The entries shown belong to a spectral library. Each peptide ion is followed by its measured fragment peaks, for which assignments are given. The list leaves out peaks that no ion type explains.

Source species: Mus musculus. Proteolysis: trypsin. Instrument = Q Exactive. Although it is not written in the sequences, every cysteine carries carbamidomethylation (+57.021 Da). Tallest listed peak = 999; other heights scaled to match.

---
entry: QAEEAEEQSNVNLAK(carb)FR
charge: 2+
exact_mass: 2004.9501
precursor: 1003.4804
mz: [102.055, 172.107, 175.119, 182.092, 183.077, 200.103, 201.087, 241.081, 258.107, 259.092, 311.133, 312.118, 322.186, 329.145, 330.129, 440.177, 441.159, 458.186, 493.287, 512.200, 564.328, 640.251, 677.407, 791.452, 890.515, 994.468, 1091.593, 1219.650, 1331.677, 1348.692, 1477.730]
ab: [90, 68, 407, 130, 118, 282, 160, 279, 92, 427, 120, 523, 519, 396, 492, 351, 574, 125, 322, 135, 603, 99, 187, 648, 259, 182, 999, 355, 168, 704, 172]
ion: ["immonium E", "a2", "y1", "b2-H2O", "b2-NH3", "b2", "internal AE", "internal EE-H2O", "internal EQ", "internal EE", "b3-H2O", "b3-NH3", "y2", "b3", "internal AEE", "b4-H2O", "b4-NH3", "b4", "y3", "b5-NH3", "y4", "b6-H2O", "y5", "y6", "y7", "precursor-H2O++", "y9", "y10", "y11-NH3", "y11", "y12"]
P(correct): 90%

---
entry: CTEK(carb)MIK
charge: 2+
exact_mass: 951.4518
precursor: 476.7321
mz: [102.055, 129.102, 130.086, 133.043, 147.113, 234.090, 244.075, 260.197, 262.084, 373.117, 391.236, 545.202, 545.312, 562.225, 562.337, 674.354, 691.379, 775.405, 792.426]
ab: [47, 594, 605, 685, 999, 533, 67, 409, 214, 94, 308, 134, 154, 100, 78, 360, 272, 176, 138]
ion: ["immonium E", "y1-H2O", "y1-NH3", "a1", "y1", "a2", "b2-H2O", "y2", "b2", "b3-H2O", "y3", "b4-NH3", "y4-NH3", "b4", "y4", "y5-NH3", "y5", "y6-NH3", "y6"]
P(correct): 90%